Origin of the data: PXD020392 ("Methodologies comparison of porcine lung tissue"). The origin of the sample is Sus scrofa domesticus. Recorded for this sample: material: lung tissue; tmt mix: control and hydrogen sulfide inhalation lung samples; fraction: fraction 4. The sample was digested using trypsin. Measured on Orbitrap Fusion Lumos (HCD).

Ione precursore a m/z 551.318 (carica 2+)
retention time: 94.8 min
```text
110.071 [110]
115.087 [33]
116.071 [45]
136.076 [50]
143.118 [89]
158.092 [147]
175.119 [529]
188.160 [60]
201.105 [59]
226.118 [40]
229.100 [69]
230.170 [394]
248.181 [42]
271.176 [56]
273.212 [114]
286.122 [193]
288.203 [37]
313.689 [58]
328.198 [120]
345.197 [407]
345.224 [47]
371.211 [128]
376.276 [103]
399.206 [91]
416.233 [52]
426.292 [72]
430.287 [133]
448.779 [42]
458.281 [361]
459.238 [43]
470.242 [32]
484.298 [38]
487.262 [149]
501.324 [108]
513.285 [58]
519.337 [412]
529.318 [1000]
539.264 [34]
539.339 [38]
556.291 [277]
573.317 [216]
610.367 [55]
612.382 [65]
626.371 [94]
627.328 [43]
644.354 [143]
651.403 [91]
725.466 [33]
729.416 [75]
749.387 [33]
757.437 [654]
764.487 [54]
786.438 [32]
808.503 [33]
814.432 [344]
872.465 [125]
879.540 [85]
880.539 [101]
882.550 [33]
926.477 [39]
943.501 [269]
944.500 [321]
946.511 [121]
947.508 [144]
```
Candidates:
  [+229.1629]-DLAPMGIR (99%)
Formula: C45[13C]4H85N12[15N]O13S; Theoretical neutral mass: 1100.6215 Da; Bonds covered: 7 of 7; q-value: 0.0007; Taxon: Sus scrofa; Observed mass: 1100.621 Da; Residues the ladder does not order: none
Peak assignments:
175.119 y1 +R
288.203 y2 +I
345.224 y3 +G
573.317 y5 +PM
644.354 y6 +A
757.437 y7 +L
345.197 b1 +[+229.1629]-D
458.281 b2 +L
529.318 b3 +A
626.371 b4 +P
814.432 b6 +MG
158.092 y1-NH3
271.176 y2-NH3
328.198 y3-NH3
459.238 y4-NH3
556.291 y5-NH3
627.328 y6-NH3
430.287 a2
501.324 a3
786.438 a6
201.105 int PM-CO
229.100 int PM
286.122 int PMG
399.206 int PMGI
230.170 cleaved tag